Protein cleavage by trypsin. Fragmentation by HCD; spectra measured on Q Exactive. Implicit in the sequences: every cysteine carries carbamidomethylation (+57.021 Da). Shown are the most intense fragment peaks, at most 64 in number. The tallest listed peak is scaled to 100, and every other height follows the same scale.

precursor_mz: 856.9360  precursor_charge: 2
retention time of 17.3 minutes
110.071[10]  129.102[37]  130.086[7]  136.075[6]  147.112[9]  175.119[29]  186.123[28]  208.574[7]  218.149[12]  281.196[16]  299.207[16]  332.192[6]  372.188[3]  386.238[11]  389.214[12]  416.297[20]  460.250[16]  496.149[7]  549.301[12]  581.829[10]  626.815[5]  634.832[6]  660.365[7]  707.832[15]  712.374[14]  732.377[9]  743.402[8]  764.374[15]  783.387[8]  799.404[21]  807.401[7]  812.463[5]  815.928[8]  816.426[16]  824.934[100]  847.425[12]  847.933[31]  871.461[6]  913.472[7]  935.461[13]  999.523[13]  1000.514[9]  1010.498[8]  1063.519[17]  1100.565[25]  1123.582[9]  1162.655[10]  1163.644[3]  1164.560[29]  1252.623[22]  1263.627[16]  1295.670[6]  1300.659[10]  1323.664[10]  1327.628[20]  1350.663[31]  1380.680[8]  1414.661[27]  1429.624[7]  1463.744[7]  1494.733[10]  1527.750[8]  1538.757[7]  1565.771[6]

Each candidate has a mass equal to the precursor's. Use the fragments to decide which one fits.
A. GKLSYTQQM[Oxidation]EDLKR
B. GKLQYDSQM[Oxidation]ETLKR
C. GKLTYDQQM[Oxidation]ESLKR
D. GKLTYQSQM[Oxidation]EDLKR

Answer: A
The counts of b and y ions that match are 17 for A, 9 for B, 9 for C and 12 for D.

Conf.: 0.99
Labelled peaks:
175.12: y1
416.30: y3
660.37: y5
807.40: y6
935.46: y7
1063.52: y8
1164.56: y9
1327.63: y10
1414.66: y11
707.83: y11^2+
1527.75: y12
764.37: y12^2+
186.12: b2
299.21: b3
386.24: b4
549.30: b5
1538.76: b13
743.40: y6-CH4SO
871.46: y7-CH4SO
999.52: y8-CH4SO
1100.57: y9-CH4SO
1263.63: y10-CH4SO
1350.66: y11-CH4SO
1463.74: y12-CH4SO
732.38: y12-CH4SO^2+
281.20: b3-H2O
824.93: precursor-CH4SO^2+
847.93: precursor-H2O^2+
136.08: immonium Y